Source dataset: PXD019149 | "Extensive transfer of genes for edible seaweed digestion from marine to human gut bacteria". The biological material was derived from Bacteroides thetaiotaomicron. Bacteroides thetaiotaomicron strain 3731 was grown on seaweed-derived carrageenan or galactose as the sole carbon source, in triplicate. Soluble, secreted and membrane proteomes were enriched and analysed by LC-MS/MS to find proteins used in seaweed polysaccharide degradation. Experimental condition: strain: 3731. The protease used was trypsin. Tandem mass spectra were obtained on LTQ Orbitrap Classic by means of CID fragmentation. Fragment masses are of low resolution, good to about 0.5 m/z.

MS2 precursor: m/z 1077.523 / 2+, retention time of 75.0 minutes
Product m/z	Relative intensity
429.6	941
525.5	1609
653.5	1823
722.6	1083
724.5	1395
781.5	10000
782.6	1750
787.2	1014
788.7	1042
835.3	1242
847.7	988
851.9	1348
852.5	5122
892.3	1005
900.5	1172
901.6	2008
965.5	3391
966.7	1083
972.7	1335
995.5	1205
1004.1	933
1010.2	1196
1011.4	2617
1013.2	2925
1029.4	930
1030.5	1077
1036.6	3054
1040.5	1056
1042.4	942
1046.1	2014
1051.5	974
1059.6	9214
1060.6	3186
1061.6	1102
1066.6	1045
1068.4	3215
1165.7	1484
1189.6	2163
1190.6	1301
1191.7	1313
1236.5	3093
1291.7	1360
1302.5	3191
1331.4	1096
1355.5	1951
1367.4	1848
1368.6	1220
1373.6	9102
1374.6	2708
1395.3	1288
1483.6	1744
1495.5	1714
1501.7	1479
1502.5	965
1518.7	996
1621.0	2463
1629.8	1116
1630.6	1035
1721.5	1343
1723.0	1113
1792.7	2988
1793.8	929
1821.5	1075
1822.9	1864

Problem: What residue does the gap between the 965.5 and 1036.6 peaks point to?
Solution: With a residue mass of 71.0, alanine (A) matches the gap of 71.1.

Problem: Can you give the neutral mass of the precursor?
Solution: A neutral mass of 2153.031 Da follows from (m/z − 1.00728) × 2.

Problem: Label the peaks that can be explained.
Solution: y4 at 525.5 | y5 +Q at 653.5 | y6 +A at 724.5 | y7 +G at 781.5 | y8 +A at 852.5 | y9 +L at 965.5 | y10 +A at 1036.6 | y11 +E at 1165.7 | y12 +A at 1236.5 | y15 +GAM at 1495.5 | b8 at 787.2 | b12 at 1189.6 | b13 +L at 1302.5 | b14 +A at 1373.6 | b16 +GA at 1501.7 | b17 +Q at 1629.8 | b18 +Y at 1792.7 | y8-17 at 835.3 | b9-18 at 900.5 | b14-18 at 1355.5 | b16-18 at 1483.6 | precursor-18^2 at 1068.4 | y7+i at 782.6 | y9+i at 966.7 | b12+i at 1190.6 | b14+i at 1374.6 | b17+i at 1630.6 | b18+i at 1793.8

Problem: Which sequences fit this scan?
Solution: LTDSELGAMAEALAGAQYSQK
Chance of being right: 0.99
Other contenders: nothing close

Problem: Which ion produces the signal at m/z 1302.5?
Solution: m/z 1302.5 = b13; the first 13 residues (LTDSELGAMAEAL), charge 1+.

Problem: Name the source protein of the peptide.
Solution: Peptidase (yggG, A0A174P3B0), residues 173 to 193 (other genes whose proteins hold it: 7).

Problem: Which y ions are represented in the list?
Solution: y4, y5, y6, y7, y8, y9, y10, y11, y12 and y15.